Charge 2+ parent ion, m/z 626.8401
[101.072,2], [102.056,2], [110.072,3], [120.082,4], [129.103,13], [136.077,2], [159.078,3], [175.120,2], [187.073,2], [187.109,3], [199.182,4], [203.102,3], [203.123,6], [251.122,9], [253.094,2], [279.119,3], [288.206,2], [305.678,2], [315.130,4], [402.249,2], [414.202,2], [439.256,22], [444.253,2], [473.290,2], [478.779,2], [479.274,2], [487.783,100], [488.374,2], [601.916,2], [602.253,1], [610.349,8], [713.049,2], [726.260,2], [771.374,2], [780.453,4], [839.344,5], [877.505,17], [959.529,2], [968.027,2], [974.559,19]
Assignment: FMPPGIHAGGLR
Estimated confidence: 99%
Formula: C57H89N17O13S
Mass error: +8.8 ppm
Share of listed intensity explained: 74%
Bonds covered: 8 of 11
Peptide ends: one end was not made by the enzyme
Marked peaks: Imm-H 110.07 | Imm-F 120.08 | y1 175.12 | a2 251.12 | b2 279.12 | y2 288.21 | y6(2+) 305.68 | y4 402.25 | y9(2+) 439.26 | y5 473.29 | y10-17(2+) 479.27 | y10(2+) 487.78 | y6 610.35 | y8 780.45 | y9 877.51 | y10 974.56

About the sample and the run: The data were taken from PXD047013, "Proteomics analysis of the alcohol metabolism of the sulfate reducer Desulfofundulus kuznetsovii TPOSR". Source species: Desulfofundulus sp. TPOSR. Recorded for this sample: strain: TPOSR (DSM 110707); genome: GCF_011393055.1; material: cells; treatment: methanol (20 mM) as electron donor; time: mid-exponential phase. The proteins underwent trypsin digestion. Peptides were fragmented with HCD and the spectra were recorded on Orbitrap Exploris 480.